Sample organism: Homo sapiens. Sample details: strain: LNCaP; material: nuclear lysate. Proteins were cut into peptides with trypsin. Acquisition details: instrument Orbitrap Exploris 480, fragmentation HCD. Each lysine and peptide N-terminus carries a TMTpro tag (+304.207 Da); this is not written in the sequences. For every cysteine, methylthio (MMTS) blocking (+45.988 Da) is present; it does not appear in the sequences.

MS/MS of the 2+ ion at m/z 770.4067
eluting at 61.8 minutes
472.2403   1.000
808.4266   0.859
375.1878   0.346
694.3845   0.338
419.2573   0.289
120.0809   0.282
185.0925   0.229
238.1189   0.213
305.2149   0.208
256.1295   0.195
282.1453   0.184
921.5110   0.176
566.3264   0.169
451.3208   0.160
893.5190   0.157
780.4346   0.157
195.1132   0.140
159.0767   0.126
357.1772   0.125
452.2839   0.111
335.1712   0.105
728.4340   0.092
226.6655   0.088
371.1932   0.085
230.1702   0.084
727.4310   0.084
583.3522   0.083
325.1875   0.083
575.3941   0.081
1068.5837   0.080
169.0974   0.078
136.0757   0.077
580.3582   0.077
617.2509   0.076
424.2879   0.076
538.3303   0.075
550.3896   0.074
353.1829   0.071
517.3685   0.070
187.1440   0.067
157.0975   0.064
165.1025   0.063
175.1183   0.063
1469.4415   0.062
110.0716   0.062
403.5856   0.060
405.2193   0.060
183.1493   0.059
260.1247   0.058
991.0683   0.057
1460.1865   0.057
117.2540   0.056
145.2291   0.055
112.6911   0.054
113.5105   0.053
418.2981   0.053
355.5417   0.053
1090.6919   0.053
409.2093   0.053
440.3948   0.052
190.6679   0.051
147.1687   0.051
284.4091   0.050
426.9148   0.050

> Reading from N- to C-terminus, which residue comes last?
Threonine, written T.

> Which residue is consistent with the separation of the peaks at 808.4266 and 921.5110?
That is a gap of 113.0844, so it matches leucine or isoleucine (L/I) (residue mass 113.0841).

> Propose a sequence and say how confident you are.
* NFQNIFPPSAT (0.99)

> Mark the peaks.
472.2403 is y5 | 808.4266 is b4 | 375.1878 is y4 | 694.3845 is b3 | 419.2573 is b1 | 120.0809 is imm F | 185.0925 is int. PS | 238.1189 is int. PSA-H2O | 305.2149 is tag ion | 256.1295 is int. PSA | 282.1453 is int. PPS | 921.5110 is b5 | 566.3264 is b2 | 893.5190 is a5 | 780.4346 is a4 | 195.1132 is int. PP | 159.0767 is int. SA | 357.1772 is y4-H2O | 1068.5837 is b6 | 538.3303 is a2 | 353.1829 is int. PPSA | 157.0975 is int. PS-CO | 260.1247 is y3-H2O

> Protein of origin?
Polypyrimidine tract-binding protein 2 (PTBP2, Q9UKA9), residues 446 to 456; it is shared, with other genes numbering 2.

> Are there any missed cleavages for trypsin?
None present.